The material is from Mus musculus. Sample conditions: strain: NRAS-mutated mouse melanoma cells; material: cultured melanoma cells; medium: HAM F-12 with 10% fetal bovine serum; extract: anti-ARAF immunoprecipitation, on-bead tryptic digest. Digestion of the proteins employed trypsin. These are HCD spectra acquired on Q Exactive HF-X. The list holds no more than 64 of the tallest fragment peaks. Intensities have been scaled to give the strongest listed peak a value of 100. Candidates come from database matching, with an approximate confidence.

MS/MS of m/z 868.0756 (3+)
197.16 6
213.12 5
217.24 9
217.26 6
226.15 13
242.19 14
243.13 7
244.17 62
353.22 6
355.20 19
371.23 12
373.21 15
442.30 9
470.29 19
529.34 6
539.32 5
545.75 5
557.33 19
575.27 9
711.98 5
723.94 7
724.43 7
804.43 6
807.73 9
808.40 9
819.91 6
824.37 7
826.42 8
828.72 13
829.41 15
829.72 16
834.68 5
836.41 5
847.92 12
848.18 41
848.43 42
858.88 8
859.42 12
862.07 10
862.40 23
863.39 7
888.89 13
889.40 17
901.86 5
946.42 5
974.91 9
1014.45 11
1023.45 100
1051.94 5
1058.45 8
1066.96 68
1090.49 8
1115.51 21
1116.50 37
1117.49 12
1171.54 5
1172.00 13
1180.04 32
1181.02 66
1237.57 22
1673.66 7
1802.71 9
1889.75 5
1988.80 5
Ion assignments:
- y2 +PK, 244.17
- y3 +E, 373.21
- y5 +SD, 575.27
- y9, 1090.49
- y9^2, 545.75
- y14^2, 824.37
- y15^2 +E, 888.89
- y16^2 +D, 946.42
- y17^2 +G, 974.91
- y18^2 +P, 1023.45
- y19^2 +S, 1066.96
- y20^2 +V, 1116.50
- y21^2 +E, 1181.02
- y22^2 +L, 1237.57
- b2 +KL, 242.19
- b3 +E, 371.23
- b4 +V, 470.29
- b5 +S, 557.33
- b8 +PGD, 826.42
- b20^2, 1115.51
- b21^2 +E, 1180.04
- y2-18, 226.15
- y3-18, 355.20
- y18-18^2, 1014.45
- y19-17^2, 1058.45
- y21-18^2, 1172.00
- b3-18, 353.22
- b5-18, 539.32
- b21-17^2, 1171.54
- a4, 442.30
- a5, 529.34
- prec-18^3, 862.07
- prec-17^3, 862.40
- int(LE), 243.13
- y15^2 M+1, 889.40
Match: KLEVSPGDEQSNVETREESDEPK
Match confidence: 0.99
Lower-ranked matches: nothing close
PTMs: none
Chemical formula: C106H172N30O46
Calculated mass: 2601.2042 Da
Precursor error: +0.3 ppm
Share of listed intensity explained: 70%
Cleavages seen: 13 of 22
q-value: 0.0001
From protein: Guanine nucleotide-binding protein-like 3 (Gnl3, Q8CI11)
Residues: 91-113
Species: Mus musculus
Neutral mass: 2601.205 Da
Residues the ladder does not order: Q10-E14, T15-E18, S19-D20, P22-K23